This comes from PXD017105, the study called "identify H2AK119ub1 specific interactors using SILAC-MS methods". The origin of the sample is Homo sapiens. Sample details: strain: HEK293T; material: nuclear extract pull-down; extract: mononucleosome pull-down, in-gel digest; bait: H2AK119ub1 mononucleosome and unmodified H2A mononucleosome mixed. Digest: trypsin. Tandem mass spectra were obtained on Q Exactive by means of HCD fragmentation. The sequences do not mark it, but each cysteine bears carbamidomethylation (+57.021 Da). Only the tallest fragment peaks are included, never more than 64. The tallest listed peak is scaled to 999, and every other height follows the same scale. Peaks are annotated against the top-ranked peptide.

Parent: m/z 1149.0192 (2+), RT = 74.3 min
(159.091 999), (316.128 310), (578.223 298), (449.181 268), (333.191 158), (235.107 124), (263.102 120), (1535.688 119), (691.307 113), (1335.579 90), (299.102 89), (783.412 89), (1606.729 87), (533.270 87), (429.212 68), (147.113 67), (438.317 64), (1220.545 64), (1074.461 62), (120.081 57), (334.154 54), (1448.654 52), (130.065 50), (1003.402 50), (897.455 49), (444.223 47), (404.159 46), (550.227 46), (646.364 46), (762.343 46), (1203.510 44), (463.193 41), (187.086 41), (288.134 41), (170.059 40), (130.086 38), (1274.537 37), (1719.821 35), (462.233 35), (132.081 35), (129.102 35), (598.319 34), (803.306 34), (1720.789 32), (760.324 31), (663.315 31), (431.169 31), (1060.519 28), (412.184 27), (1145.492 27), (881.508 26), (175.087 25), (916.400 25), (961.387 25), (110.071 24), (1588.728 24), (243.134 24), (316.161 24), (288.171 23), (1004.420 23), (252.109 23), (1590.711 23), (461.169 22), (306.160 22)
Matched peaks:
imm W	159.091
int WE	316.128
b4	578.223
b3	449.181
y2	333.191
a2	235.107
b2	263.102
y12	1535.688
b5	691.307
y10	1335.579
y6	783.412
y13	1606.729
y4	533.270
int WEL	429.212
y1	147.113
y9	1220.545
imm F	120.081
int FW	334.154
y11	1448.654
y7	897.455
y3-18	444.223
a4	550.227
b6	762.343
int FWE	463.193
int WE-28	288.134
y1-17	130.086
y14	1719.821
y3	462.233
y1-18	129.102
a5	663.315
b3-18	431.169
y8	1060.519
imm H	110.071
y13-18	1588.728
int EL	243.134
y2-17	316.161
int NH	252.109
int FW-28	306.160
Hits:
#1 DFWELASLDCYNHLAEWK (prob. 99%)
Modifications: only the fixed ones; Elemental formula: C106H145N25O31S; Monoisotopic mass: 2296.0259 Da; Intensity explained: 80%; Protein's organism: Homo sapiens